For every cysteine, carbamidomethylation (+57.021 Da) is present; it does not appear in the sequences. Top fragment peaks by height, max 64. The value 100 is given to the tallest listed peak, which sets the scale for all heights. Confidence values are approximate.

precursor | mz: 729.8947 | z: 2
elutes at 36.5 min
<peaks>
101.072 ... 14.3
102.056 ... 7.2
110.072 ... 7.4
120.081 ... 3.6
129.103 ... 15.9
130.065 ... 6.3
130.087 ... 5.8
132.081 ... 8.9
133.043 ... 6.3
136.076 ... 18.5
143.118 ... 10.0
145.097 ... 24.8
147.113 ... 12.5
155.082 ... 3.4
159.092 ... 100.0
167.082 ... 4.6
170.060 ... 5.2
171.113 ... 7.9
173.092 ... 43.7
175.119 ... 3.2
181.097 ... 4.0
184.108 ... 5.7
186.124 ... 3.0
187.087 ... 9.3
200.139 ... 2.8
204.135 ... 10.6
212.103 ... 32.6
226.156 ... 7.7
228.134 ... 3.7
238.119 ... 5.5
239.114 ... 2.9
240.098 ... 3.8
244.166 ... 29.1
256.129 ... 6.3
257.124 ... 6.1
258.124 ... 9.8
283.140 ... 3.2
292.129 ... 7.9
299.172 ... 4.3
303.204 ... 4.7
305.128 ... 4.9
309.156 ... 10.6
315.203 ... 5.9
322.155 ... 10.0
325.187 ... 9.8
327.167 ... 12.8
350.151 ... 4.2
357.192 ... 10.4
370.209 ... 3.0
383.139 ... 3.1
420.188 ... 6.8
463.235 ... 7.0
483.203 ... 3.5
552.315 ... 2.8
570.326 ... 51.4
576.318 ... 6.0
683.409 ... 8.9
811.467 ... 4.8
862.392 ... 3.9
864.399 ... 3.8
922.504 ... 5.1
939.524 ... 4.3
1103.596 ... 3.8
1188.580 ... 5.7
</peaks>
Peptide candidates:
- VAWYQQIPGTAPK (0.99)
Mods: none
Formula: C69H103N17O18
Precursor error: +5.6 ppm
Matched intensity: 69%
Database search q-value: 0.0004
Protein: Immmunoglobulin lambda light chain variable region (IGL, A0A0A1E9C4)
Precursor neutral mass: 1457.775 Da
Cleavage: one end was not made by the enzyme
Order not shown by the fragments: V1-A2, P8-T10
Marked peaks:
<peaks>
101.072 ... 14.3 <Imm-Q>
102.056 ... 7.2 <?>
110.072 ... 7.4 <?>
120.081 ... 3.6 <?>
129.103 ... 15.9 <y1-H2O>
130.065 ... 6.3 <?>
130.087 ... 5.8 <y1-NH3>
132.081 ... 8.9 <?>
133.043 ... 6.3 <?>
136.076 ... 18.5 <Imm-Y>
143.118 ... 10.0 <a2>
145.097 ... 24.8 <TA-CO internal>
147.113 ... 12.5 <y1>
155.082 ... 3.4 <PG internal>
159.092 ... 100.0 <Imm-W>
167.082 ... 4.6 <?>
170.060 ... 5.2 <?>
171.113 ... 7.9 <b2>
173.092 ... 43.7 <TA internal>
175.119 ... 3.2 <?>
181.097 ... 4.0 <?>
184.108 ... 5.7 <?>
186.124 ... 3.0 <?>
187.087 ... 9.3 <?>
200.139 ... 2.8 <?>
204.135 ... 10.6 <?>
212.103 ... 32.6 <?>
226.156 ... 7.7 <y2-H2O>
228.134 ... 3.7 <?>
238.119 ... 5.5 <PGT-H2O internal>
239.114 ... 2.9 <?>
240.098 ... 3.8 <?>
244.166 ... 29.1 <y2>
256.129 ... 6.3 <PGT internal>
257.124 ... 6.1 <QQ internal>
258.124 ... 9.8 <AW internal>
283.140 ... 3.2 <?>
292.129 ... 7.9 <YQ internal>
299.172 ... 4.3 <?>
303.204 ... 4.7 <?>
305.128 ... 4.9 <?>
309.156 ... 10.6 <?>
315.203 ... 5.9 <y3>
322.155 ... 10.0 <WY-CO internal>
325.187 ... 9.8 <?>
327.167 ... 12.8 <PGTA internal>
350.151 ... 4.2 <WY internal>
357.192 ... 10.4 <b3>
370.209 ... 3.0 <QQI internal>
383.139 ... 3.1 <?>
420.188 ... 6.8 <YQQ internal>
463.235 ... 7.0 <?>
483.203 ... 3.5 <?>
552.315 ... 2.8 <y6-H2O>
570.326 ... 51.4 <y6>
576.318 ... 6.0 <?>
683.409 ... 8.9 <y7>
811.467 ... 4.8 <y8>
862.392 ... 3.9 <?>
864.399 ... 3.8 <?>
922.504 ... 5.1 <y9-NH3>
939.524 ... 4.3 <y9>
1103.596 ... 3.8 <?>
1188.580 ... 5.7 <?>
</peaks>

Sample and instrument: The sample was sourced from Equus caballus. Experimental condition: material: synovial fluid; extract: native (no depletion). Proteins were subjected to digestion with trypsin. Which instrument? Q Exactive.